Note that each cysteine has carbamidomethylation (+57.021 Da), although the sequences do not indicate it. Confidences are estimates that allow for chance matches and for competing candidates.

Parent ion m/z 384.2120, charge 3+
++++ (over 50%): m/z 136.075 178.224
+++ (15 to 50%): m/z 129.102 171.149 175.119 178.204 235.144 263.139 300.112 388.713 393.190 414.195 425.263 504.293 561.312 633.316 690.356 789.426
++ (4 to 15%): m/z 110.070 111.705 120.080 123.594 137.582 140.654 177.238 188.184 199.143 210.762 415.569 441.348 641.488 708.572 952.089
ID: VYVVEGSK(gg)R
Estimated probability: 99%
PTMs: a diglycine remnant of ubiquitin on K8 | Intensity explained: 48% | From protein: CAAX prenyl protease 1 homolog (ZMPSTE24, O75844) | Residues: 252-260 | Species: Homo sapiens | Neutral mass: 1149.614 Da
Fragment ions:
136.075: immonium Y
171.149: int VV-CO
175.119: y1
199.143: int VV
235.144: a2
263.139: b2
504.293: y3
561.312: y4
690.356: y5
789.426: y6

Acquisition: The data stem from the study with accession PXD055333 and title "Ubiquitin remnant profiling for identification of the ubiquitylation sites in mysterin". The sample material stems from Homo sapiens. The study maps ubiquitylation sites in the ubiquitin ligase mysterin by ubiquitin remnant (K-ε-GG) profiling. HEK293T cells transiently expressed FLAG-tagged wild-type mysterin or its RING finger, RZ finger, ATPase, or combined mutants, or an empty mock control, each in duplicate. Sample details: strain: HEK293T; material: cells; genotype: mysterin RING finger and RZ finger mutant (H4014N/H4509A) overexpression; extract: K-ε-GG ubiquitin remnant peptide enrichment. The enzyme used for digestion was trypsin. Instrument: Orbitrap Fusion Lumos (fragmentation by HCD).